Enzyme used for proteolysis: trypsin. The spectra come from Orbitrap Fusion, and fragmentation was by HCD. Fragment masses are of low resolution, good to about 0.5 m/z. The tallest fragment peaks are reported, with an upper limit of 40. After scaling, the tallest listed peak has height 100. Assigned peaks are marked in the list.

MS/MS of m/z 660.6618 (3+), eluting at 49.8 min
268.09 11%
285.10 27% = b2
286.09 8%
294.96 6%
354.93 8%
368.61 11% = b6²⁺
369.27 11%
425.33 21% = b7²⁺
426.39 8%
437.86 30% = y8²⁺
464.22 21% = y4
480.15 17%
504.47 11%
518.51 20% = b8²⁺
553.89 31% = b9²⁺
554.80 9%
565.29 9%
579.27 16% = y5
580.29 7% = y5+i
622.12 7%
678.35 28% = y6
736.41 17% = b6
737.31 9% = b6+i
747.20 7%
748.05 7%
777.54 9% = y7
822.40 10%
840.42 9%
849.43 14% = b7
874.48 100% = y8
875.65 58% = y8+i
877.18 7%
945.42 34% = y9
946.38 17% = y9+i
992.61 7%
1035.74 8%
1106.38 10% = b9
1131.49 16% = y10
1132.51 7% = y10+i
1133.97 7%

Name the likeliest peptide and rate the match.
FHQDAHLWAPVVDTTSR
Confidence in the match: 0.99

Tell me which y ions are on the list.
y4, y5, y6, y7, y8, y9 and y10.

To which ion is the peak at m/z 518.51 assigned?
The peak at m/z 518.51 belongs to b8²⁺, i.e. the first 8 residues (FHQDAHLW), charge 2+.

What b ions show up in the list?
b2, b6, b7, b8 and b9.

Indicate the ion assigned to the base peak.
m/z 874.48: y8, the last 8 residues (PVVDTTSR), charge 1+.